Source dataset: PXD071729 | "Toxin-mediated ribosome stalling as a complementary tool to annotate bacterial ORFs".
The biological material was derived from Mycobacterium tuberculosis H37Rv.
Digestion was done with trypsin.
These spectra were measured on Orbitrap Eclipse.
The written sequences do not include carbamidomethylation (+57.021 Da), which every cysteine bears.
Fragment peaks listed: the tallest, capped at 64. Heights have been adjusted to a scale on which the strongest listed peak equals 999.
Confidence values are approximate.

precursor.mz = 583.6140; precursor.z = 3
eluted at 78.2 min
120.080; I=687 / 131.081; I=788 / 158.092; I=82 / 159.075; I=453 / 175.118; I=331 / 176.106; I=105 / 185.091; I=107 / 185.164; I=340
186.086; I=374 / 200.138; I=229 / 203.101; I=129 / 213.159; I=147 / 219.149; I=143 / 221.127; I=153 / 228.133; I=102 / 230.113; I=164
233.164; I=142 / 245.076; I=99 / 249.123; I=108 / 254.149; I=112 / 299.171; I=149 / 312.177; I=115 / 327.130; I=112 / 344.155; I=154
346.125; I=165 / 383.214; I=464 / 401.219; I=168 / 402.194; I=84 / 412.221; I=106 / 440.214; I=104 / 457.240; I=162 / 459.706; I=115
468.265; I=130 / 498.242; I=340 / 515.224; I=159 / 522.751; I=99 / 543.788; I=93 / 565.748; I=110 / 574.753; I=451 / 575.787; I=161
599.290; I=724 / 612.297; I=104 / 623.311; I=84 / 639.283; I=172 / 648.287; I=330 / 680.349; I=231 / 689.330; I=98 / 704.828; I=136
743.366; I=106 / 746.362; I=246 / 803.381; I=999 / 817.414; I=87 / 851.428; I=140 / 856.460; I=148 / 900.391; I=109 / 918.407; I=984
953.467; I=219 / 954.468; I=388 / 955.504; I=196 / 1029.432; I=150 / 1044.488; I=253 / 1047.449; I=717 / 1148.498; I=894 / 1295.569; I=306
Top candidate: VLSHDPGHHGRDEHR, 15% or VFDETIGGDAHTW(diox)LR, 10% or other, 75%
Fragment matches (best match):
  599.29 y10^2
  185.16 a2
  175.12 y1
  648.29 y11-NH3^2
  1295.57 y11-NH3
  213.16 b2
  312.18 y2
  158.09 y1-NH3